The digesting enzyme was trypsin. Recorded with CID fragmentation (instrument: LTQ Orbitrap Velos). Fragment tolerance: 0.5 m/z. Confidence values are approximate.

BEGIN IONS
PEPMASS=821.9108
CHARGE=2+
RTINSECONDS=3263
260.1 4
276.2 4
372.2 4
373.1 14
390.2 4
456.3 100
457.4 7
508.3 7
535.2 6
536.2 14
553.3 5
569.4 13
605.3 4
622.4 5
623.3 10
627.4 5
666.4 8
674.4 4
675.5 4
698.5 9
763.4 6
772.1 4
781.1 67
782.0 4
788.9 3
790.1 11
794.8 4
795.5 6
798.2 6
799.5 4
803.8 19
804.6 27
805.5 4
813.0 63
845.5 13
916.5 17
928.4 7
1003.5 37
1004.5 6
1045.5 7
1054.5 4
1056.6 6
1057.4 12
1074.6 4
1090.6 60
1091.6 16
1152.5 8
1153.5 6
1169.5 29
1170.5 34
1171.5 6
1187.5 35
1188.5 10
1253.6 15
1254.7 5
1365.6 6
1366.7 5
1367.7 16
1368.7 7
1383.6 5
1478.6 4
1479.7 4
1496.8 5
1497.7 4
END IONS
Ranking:
- QFNYSSAM[Oxidation]EIPVLK: high
Elemental formula: C74H115N17O23S; Calculated monoisotopic mass: 1641.8072 Da; Precursor error: -0.1 ppm; Intensity explained: 74%; Cleavages seen: 10 of 13; Measured neutral mass: 1641.807 Da; Order taken from the database: Q1-F2, P11-V12, L13-K14
Matched peaks: 456.3 y4; 813.0 p-H2O++; 1090.6 y10; 1003.5 y9; 1187.5 b10; 1170.5 b10-NH3; 1169.5 b10-H2O; 916.5 y8; 1091.6 y10 M+1; 1367.7 y12; 1253.6 y11; 536.2 b4-NH3; 373.1 b3-NH3; 845.5 y7; 569.4 y5; 1057.4 b9-NH3; 1188.5 b10 M+1; 623.3 b5-NH3; 698.5 y6; 1368.7 y12 M+1; 457.4 y4 M+1; 928.4 b8-NH3; 1004.5 y9 M+1; 798.2 b7; 535.2 b4-H2O; 1171.5 b10-NH3 M+1; 1365.6 b12-H2O; 1056.6 b9-H2O; 553.3 b4; 622.4 b5-H2O; 627.4 y11++; 1383.6 b12; 1254.7 y11 M+1; 1479.7 b13-NH3; 276.2 b2; 260.1 y2; 1478.6 b13-H2O; 1074.6 b9; 390.2 b3; 372.2 b3-H2O